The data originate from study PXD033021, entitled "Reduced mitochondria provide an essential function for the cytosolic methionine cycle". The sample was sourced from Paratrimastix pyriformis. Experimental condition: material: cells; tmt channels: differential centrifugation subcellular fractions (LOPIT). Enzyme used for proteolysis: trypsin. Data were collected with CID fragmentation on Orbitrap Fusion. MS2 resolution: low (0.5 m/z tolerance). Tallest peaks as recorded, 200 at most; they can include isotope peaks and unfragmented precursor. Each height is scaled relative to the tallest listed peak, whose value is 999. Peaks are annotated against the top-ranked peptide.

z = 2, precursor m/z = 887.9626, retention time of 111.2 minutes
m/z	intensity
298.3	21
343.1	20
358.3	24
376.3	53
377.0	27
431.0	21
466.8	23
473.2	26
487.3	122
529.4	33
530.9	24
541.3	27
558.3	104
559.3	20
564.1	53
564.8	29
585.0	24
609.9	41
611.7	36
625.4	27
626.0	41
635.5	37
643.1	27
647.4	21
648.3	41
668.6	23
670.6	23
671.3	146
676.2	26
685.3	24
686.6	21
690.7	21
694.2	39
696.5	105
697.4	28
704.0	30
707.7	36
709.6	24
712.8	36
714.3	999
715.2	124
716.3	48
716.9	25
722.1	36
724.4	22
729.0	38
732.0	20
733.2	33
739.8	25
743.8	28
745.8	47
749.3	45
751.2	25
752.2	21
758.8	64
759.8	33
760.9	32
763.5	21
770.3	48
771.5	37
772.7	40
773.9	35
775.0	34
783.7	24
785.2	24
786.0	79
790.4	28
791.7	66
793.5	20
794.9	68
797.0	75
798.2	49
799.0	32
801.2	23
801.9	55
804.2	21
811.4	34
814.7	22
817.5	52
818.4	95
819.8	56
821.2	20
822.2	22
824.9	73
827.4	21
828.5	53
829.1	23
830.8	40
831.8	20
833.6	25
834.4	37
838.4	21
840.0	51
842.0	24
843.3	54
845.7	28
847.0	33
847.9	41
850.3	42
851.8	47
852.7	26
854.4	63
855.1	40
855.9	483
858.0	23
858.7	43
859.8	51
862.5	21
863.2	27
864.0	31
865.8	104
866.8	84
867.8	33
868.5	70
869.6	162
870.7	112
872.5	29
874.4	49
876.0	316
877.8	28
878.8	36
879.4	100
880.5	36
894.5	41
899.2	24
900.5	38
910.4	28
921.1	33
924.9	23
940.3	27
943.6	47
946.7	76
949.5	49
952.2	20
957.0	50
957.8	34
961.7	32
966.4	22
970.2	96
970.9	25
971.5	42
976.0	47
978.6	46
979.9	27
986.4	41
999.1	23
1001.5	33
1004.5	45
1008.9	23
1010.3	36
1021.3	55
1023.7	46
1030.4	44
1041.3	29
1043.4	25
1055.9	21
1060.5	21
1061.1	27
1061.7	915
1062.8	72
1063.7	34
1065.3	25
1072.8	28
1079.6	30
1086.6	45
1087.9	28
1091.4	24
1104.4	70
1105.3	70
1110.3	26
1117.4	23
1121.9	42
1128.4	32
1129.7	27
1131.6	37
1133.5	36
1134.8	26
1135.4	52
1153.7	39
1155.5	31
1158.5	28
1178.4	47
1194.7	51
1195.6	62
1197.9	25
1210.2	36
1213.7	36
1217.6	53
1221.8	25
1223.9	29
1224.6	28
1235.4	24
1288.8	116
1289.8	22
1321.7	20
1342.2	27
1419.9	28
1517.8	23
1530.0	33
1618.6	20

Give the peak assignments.
b2 at 487.3; b3-NH3 at 541.3; b3 at 558.3; b3 13C at 559.3; b4 at 671.3; y6-H2O at 696.5; y6 at 714.3; y6 13C at 715.2; b5 at 818.4; y8 at 900.5; b8 at 1061.7; b8 13C at 1062.8; y11 at 1217.6; y12 at 1288.8; y12 13C at 1289.8

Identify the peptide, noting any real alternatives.
[+229.1629]-QEAIFGADPLEEAR
Assignment confidence: 0.99

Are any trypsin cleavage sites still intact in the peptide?
None were missed.

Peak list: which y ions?
y6, y8, y11 and y12.